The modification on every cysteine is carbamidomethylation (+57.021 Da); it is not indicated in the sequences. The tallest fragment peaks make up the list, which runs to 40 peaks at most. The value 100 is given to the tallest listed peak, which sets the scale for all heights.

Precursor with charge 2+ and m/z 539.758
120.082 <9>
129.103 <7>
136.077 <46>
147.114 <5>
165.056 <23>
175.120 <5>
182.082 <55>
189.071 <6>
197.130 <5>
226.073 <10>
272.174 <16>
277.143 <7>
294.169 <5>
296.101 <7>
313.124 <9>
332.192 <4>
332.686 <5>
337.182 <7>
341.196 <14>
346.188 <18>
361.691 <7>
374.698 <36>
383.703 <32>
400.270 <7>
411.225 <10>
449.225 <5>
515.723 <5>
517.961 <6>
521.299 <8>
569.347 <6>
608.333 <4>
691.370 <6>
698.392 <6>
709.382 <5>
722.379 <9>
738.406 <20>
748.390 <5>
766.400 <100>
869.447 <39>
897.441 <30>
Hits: {"HRLNSTGMY": "99%"}
Mods: none
Chemical formula: C45H71N15O14S
Bonds covered: 6 of 8
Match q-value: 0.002
Peptide ends: one end was not made by the enzyme
Residues the ladder does not order: H1-R2, L3-N4
Ion assignments: imm Y = 136.077, y1 = 182.082, GM internal = 189.071, b2-NH3 = 277.143, b2 = 294.169, y2 = 313.124, b6-H2O 2+ = 346.188, b7-H2O 2+ = 374.698, b7 2+ = 383.703, b8 2+ = 449.225, b4 = 521.299, b5 = 608.333, b6-H2O = 691.370, b6 = 709.382, a7 = 738.406, b7-H2O = 748.390, b7 = 766.400, a8 = 869.447, b8 = 897.441

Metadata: Digestion protease: trypsin. Run on Orbitrap Exploris 480, fragmented with HCD.